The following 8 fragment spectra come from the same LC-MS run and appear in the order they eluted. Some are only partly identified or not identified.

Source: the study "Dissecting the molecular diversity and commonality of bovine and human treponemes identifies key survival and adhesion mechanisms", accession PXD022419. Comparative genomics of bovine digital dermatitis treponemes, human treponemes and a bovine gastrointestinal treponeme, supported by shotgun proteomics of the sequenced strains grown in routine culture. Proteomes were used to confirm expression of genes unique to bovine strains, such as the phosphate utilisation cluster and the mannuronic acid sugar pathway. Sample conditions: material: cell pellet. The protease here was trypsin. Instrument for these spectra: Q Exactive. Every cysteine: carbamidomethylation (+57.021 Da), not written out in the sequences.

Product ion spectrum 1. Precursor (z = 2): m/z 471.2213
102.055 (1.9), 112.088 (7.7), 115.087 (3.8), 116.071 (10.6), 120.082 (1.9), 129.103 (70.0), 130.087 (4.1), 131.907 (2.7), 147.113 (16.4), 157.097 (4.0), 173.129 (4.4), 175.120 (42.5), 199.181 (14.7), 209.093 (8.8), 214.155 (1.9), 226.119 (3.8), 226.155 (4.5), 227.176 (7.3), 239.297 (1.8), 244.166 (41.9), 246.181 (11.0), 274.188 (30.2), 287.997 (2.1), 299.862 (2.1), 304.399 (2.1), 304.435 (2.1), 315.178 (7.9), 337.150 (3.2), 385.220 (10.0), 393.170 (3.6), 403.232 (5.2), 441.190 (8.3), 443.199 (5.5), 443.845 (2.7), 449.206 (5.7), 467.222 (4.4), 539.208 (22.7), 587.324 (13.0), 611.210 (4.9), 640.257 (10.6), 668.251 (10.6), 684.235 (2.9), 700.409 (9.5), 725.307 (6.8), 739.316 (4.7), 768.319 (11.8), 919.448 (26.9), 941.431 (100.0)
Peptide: GVSTGDEVR, carrying a sodium ion in place of a proton (+21.982 Da) at an undetermined site (fairly high)
Ion assignments: 102.055 imm(E) | 112.088 imm(R-NH3) | 129.103 a2 | 157.097 b2 | 175.120 y1 | 226.119 b3-H2O | 274.188 y2 | 385.220 y3-H2O | 393.170 y7++ | 403.232 y3 | 539.208 b6 | 640.257 a7 | 668.251 b7 | 768.319 y7-NH3 | 941.431 precursor

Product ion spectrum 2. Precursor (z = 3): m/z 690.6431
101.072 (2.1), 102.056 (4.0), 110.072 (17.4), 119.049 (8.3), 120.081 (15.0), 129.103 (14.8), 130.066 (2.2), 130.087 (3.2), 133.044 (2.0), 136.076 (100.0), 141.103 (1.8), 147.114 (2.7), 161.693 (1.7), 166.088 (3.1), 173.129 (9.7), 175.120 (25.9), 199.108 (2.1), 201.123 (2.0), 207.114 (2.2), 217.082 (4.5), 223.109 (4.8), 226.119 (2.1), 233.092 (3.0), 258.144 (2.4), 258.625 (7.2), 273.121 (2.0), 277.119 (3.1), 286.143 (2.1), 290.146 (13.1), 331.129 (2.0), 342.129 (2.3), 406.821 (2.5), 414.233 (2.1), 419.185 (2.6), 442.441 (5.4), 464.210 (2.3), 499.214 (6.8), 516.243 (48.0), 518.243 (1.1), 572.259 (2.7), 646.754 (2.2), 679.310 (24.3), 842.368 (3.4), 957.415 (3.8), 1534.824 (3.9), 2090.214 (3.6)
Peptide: KN(deam)GIYASYSENYYPEDR (fairly high)
Order not shown by the fragments: K1-I4, Y5-N11
Ion assignments: 102.056 imm(E) | 136.076 imm(Y) | 175.120 y1 | 199.108 b4-NH3++ | 217.082 SE internal | 226.119 b2-H2O | 258.625 y4++ | 273.121 y2-NH3 | 286.143 N(deam)GI internal | 290.146 y2 | 342.129 PED internal | 414.233 b4 | 419.185 y3 | 499.214 y4-NH3 | 516.243 y4 | 679.310 y5 | 842.368 y6

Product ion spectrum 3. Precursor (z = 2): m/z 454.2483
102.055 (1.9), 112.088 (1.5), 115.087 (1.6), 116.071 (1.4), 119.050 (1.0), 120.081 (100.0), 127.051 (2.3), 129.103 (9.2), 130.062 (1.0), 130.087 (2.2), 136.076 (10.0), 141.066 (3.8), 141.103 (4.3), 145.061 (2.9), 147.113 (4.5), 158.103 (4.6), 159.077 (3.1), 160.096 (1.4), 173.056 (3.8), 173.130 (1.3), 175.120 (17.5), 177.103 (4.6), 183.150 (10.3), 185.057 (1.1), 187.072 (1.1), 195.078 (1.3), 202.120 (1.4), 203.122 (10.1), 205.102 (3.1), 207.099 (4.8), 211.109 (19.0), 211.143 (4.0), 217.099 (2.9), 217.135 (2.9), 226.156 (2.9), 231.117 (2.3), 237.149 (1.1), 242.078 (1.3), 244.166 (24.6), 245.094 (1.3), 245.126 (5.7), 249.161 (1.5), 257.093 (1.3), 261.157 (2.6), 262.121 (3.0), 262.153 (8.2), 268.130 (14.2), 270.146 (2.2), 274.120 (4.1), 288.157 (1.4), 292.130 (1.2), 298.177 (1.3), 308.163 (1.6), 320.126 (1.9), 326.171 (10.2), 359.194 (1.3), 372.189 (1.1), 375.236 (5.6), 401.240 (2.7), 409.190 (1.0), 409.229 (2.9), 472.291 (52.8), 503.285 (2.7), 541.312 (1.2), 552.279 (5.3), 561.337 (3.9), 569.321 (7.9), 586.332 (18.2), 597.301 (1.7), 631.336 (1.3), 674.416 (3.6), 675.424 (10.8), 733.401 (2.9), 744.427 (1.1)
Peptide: IN(-nh3)GAPIDPK (medium)
Ion assignments: 129.103 y1-H2O | 130.087 y1-NH3 | 147.113 y1 | 211.109 b2 | 226.156 y2-H2O | 244.166 y2 | 268.130 b3 | 359.194 y3

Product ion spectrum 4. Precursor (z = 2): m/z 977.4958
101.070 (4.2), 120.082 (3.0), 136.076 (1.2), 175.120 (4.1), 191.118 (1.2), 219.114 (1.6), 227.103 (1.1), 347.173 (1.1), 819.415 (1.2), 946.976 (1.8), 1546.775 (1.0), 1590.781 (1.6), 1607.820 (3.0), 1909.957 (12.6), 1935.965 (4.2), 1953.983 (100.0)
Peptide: FAQPEVGLGITPGFGGTQR + a sodium ion in place of a proton (+21.982 Da) (site open) (low)
Ion assignments: 120.082 imm(F) | 175.120 y1 | 191.118 a2 | 219.114 b2 | 347.173 b3 | 819.415 y8 | 1607.820 y16 | 1953.983 precursor

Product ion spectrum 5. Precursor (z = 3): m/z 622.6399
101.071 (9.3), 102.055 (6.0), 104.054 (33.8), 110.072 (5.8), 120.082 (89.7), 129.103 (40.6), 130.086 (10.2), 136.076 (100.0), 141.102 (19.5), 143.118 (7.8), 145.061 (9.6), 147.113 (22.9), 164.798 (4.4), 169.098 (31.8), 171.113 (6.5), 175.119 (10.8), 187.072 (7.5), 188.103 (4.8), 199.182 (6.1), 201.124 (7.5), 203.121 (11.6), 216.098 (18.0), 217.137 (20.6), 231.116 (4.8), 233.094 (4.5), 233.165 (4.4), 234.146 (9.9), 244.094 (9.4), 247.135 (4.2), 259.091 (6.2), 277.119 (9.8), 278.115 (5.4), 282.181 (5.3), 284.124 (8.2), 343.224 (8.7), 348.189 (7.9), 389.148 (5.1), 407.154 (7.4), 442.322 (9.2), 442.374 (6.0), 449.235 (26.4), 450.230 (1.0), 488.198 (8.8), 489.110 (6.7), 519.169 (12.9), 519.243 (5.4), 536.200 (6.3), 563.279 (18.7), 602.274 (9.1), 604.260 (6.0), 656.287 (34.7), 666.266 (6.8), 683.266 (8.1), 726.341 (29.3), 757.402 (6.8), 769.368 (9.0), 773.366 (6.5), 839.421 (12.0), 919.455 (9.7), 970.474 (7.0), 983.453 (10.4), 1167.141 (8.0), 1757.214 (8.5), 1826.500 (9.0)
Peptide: YGGEEFIVMLYNTNSK selected as M+1 (fairly high)
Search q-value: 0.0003; Order not shown by the fragments: Y1-G3, I7-V8
Ion assignments: 102.055 imm(E) | 104.054 imm(M) | 120.082 imm(F) | 129.103 y1-H2O | 130.086 y1-NH3 | 136.076 imm(Y) | 147.113 y1 | 187.072 GE internal | 188.103 NT-CO internal | 203.121 VM-CO internal | 216.098 NT internal | 231.116 VM internal | 234.146 y2 | 244.094 GGE internal | 259.091 EE internal | 277.119 EF internal | 278.115 b3 | 348.189 y3 | 389.148 b4-H2O | 407.154 b4 | 449.235 y4 | 519.243 EEFI internal | 536.200 b5 | 563.279 y5 | 683.266 b6 | 726.341 y6 | 839.421 y7 | 970.474 y8

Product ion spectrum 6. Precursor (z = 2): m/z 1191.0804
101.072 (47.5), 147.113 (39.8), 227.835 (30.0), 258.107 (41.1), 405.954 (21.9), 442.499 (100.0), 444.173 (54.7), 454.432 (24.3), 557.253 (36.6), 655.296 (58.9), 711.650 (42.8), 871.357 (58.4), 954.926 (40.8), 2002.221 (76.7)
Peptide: ADQELIAQIEDGLITDSYEEK selected as M+1 (fairly high)
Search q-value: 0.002; Order not shown by the fragments: A1-E4, I6-I14, T15-D16, S17-E20
Ion assignments: 101.072 imm(Q) | 147.113 y1 | 444.173 b4 | 557.253 b5 | 655.296 y5 | 871.357 y7

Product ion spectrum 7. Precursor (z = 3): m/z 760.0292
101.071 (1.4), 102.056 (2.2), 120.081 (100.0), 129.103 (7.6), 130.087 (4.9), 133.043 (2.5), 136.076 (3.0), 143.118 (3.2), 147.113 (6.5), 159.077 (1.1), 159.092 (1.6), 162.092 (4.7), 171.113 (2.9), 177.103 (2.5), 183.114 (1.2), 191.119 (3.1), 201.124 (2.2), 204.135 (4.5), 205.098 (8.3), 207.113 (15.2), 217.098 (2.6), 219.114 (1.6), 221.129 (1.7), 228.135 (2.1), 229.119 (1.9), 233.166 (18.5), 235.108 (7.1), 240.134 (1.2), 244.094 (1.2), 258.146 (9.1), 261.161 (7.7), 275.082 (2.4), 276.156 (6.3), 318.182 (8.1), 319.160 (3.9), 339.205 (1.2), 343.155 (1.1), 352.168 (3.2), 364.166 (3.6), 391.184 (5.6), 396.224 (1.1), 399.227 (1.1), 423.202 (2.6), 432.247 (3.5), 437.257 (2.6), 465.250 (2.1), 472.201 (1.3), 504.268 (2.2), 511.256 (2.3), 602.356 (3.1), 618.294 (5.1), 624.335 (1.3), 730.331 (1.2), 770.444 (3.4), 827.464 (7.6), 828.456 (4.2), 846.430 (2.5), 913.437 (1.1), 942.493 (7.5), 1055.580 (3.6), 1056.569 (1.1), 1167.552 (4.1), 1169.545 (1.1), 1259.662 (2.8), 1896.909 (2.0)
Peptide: FSFASACNLLGLEVQDLDEK + a sodium ion in place of a proton (+21.982 Da) (site open) (low)
Ion assignments: 101.071 imm(Q) | 102.056 imm(E) | 120.081 imm(F) | 129.103 y1-H2O | 130.087 y1-NH3 | 133.043 imm(C(cam)) | 143.118 LG-CO internal | 147.113 y1 | 159.077 AS internal | 171.113 LG internal | 191.119 FA-CO internal | 201.124 DL-CO internal | 207.113 a2 | 217.098 b2-H2O | 219.114 FA internal | 228.135 NL internal | 229.119 DL internal | 235.108 b2 | 244.094 QD internal | 258.146 y2-H2O | 275.082 CN internal | 276.156 y2 | 364.166 b3-H2O | 391.184 y3 | 504.268 y4 | 730.331 y6-NH3 | 846.430 y7 | 913.437 y16++ | 1167.552 y10 | 1896.909 y17

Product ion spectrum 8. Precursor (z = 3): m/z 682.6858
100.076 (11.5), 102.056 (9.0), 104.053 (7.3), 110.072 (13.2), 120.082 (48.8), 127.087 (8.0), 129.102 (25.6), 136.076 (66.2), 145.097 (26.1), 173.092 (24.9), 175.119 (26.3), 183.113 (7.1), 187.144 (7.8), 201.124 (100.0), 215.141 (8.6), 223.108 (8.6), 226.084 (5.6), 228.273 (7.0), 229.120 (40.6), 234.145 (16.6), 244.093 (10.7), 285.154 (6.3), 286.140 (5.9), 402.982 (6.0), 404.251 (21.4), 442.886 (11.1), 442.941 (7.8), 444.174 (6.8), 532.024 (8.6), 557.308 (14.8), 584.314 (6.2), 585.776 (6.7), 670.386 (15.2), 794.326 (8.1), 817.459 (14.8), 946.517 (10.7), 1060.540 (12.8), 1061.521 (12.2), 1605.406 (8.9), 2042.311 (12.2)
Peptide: ATLDGMANVLNEFLH(ox)GISK (low)
Ion assignments: 102.056 imm(E) | 104.053 imm(M) | 110.072 imm(H) | 120.082 imm(F) | 129.102 y1-H2O | 145.097 a2 | 173.092 b2 | 234.145 y2 | 285.154 ANV internal | 286.140 LDG internal | 404.251 y4 | 557.308 y5 | 670.386 y6 | 817.459 y7 | 1060.540 y9